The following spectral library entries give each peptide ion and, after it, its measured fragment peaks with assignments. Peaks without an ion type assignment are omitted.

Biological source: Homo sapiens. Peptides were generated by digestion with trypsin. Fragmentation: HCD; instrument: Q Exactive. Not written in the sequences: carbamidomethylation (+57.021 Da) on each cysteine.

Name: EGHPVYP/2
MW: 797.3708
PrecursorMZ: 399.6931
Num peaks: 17
102.055 7 a1
110.071 24 H immonium
116.071 100 y1
136.076 31 Y immonium
169.134 4 int(PV-CO)
197.129 5 int(PV)
235.119 2 int(HP)
279.134 5 y2
306.120 8 b3-H2O
324.131 22 b3
403.171 2 b4-H2O
421.184 5 b4
492.258 6 a5
502.241 9 b5-H2O
520.253 15 b5
655.321 6 a6
683.316 4 b6
Match confidence: probable, 85%

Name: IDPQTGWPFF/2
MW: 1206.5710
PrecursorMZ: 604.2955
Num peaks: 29
101.071 7 Q immonium
120.081 100 F immonium
159.092 18 W immonium
166.087 71 y1
198.125 5 int(PQ-CO)
201.124 17 a2
217.134 81 int(PF-CO)
226.119 46 int(PQ)
229.119 26 b2
230.119 4 b2 M+1
244.108 5 int(GW)
245.129 72 int(PF)
284.141 3 int(WP)
309.156 14 int(PQT-H2O)
313.155 42 y2
327.166 26 int(PQT)
345.155 12 int(TGW)
384.190 12 int(PQTG)
410.209 80 y3
555.274 7 b5
570.267 47 int(PQTGW)
594.290 5 b6-H2O
596.294 7 y4
612.305 11 b6
667.318 7 int(PQTGWP)
770.384 5 a7
780.376 11 b7-H2O
798.379 48 b7
895.438 5 b8
Match confidence: confident, 99%

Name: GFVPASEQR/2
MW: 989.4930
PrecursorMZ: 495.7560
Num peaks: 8
120.081 10 F immonium
177.103 32 a2
205.097 30 b2
344.175 37 y6^2
501.245 12 y4-H2O
519.253 15 y4
590.290 16 y5
687.339 100 y6
Match confidence: confident, 99%